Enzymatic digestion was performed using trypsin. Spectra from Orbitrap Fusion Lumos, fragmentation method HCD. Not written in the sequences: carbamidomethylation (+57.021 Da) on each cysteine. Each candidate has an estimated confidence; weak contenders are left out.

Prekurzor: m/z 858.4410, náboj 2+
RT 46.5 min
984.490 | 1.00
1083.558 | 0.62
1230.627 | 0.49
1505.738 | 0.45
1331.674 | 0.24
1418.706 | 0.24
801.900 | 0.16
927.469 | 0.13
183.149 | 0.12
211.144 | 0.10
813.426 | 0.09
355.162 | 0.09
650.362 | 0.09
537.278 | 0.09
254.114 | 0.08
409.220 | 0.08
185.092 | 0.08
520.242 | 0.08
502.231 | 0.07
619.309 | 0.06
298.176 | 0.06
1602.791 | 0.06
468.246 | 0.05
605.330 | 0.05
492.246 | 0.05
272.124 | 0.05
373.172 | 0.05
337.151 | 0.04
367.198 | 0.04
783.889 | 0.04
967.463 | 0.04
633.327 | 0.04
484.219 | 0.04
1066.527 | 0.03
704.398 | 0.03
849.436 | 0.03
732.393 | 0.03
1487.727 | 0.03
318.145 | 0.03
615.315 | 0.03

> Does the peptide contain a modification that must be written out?
No, none.

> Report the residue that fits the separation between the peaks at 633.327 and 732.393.
Delta = 99.066; match: valine (V) (residue mass 99.068).

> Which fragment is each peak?
183.149,a(2)
185.092,internal PS
211.144,b(2)
254.114,internal PSS-H2O
272.124,internal PSS
298.176,b(3)
367.198,b(4)-H2O
373.172,internal PSST
409.220,y(3)
468.246,b(5)-H2O
492.246,internal YLQS
520.242,internal PSSTF
537.278,y(4)
605.330,a(6)
615.315,b(6)-H2O
619.309,internal PSSTFV
633.327,b(6)
650.362,y(5)
704.398,a(7)
732.393,b(7)
801.900,y(14)++
813.426,y(6)
849.436,precursor-H2O++
927.469,y(7)
967.463,y(8)-NH3
984.490,y(8)
1066.527,b(10)
1083.558,y(9)
1230.627,y(10)
1331.674,y(11)
1418.706,y(12)
1487.727,y(13)-H2O
1505.738,y(13)
1602.791,y(14)

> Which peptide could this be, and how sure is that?
#1 LPSSTFVGNYLQSFR, probability 99%

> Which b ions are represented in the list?
b2, b3, b6, b7 and b10.

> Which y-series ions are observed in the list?
y3, y4, y5, y6, y7, y8, y9, y10, y11, y12, y13 and y14.

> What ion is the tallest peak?
The ion at m/z 984.490 is y(8), corresponding to the last 8 residues (GNYLQSFR), charge 1+.